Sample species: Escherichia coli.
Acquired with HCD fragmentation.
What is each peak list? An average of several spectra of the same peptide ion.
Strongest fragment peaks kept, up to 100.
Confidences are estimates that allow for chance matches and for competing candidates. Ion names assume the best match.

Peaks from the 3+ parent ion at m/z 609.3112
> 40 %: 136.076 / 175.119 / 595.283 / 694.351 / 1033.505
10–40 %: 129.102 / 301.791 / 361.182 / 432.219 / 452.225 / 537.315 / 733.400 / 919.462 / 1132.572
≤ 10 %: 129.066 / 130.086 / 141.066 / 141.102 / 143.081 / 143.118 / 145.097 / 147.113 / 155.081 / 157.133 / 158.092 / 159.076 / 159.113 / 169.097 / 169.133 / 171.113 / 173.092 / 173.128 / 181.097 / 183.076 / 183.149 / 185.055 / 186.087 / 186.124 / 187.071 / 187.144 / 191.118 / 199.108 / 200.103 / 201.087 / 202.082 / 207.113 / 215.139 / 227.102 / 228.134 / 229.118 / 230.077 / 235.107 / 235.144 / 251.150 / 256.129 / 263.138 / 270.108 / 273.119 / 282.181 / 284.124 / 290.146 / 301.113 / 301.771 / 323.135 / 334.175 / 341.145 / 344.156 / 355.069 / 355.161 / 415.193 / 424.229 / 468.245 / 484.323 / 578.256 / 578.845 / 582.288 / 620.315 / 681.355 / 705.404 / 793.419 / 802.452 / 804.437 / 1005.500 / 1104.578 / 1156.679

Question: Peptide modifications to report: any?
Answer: No modifications to list.

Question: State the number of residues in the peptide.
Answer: Its length is 17 residues.

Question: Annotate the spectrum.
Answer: 175.119 y1+; 290.146 y2+; 361.182 y3+; 181.097 y3++; 432.219 y4+; 595.283 y5+; 694.351 y6+; 793.419 y7+; 202.082 b2+; 452.225 b4+; 620.315 b6+; 733.400 b7+; 804.437 b8+; 919.462 b9+; 1033.505 b10+; 1132.572 b11+; 158.092 y1-NH3+; 273.119 y2-NH3+; 344.156 y3-NH3+; 415.193 y4-NH3+; 578.256 y5-NH3+; 185.055 b2-NH3+; 424.229 a4+; 705.404 a7+; 1005.500 a10+; 1104.578 a11+; 141.102 internal PA-CO; 143.081 internal AA; 159.076 internal AD-CO; 169.097 internal PA; 187.071 internal AD; 207.113 internal YA-CO; 228.134 internal NL; 230.077 internal DN; 235.107 internal YA; 235.144 internal VY-CO; 251.150 internal LH; 263.138 internal VY; 282.181 internal PAL; 301.113 internal ADN; 334.175 internal VYA; 468.245 internal PALAD; 582.288 internal PALADN; 136.076 immonium Y

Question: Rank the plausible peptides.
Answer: SNLHPALADNVVYAADR (prob. 0.99)

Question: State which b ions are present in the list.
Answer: b2, b4, b6, b7, b8, b9, b10 and b11.

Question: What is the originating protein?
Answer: Outer membrane protein assembly factor BamB (bamB, P77774), residues 61 to 77.

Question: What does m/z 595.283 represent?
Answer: Peak m/z 595.283 -> y5+: the last 5 residues (YAADR), charge 1+.